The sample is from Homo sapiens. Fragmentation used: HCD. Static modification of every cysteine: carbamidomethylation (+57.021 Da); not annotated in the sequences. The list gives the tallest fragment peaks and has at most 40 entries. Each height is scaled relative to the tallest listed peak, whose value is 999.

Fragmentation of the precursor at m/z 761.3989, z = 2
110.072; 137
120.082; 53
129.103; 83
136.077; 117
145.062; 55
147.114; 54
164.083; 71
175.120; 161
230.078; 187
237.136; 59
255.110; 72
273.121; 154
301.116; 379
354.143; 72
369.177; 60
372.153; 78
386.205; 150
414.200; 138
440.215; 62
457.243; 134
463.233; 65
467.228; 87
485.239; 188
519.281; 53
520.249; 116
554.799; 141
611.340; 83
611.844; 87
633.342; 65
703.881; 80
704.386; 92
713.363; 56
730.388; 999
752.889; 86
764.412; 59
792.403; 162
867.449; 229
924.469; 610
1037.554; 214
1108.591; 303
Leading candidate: N(+0.98)GGAIALGHPLGGSGSR
How sure: very high, 99%
Close rivals: n/a
Modifications: deamidation on N1
Calculated mass: 1520.7696 Da
Intensity explained: 86%
Bond coverage: 11 of 16
From protein: 3-ketoacyl-CoA thiolase, mitochondrial (ACAA2, P42765)
Taxon: Homo sapiens
Order taken from the database: P10-L11, G13-S16
Peak labels:
110.072 → Imm-H
145.062 → a2
175.120 → y1
230.078 → b3
273.121 → a4
301.116 → b4
386.205 → a5
414.200 → b5
457.243 → a6
463.233 → y5
467.228 → b6-H2O
485.239 → b6
519.281 → y11++
520.249 → y6
554.799 → y12++
611.340 → y13++
611.844 → y13++ iso1
703.881 → y16++
704.386 → y16++ iso1
713.363 → y8-NH3
730.388 → y8
752.889 → precursor-NH3++
764.412 → a9
792.403 → b9
867.449 → y9
924.469 → y10
1037.554 → y11
1108.591 → y12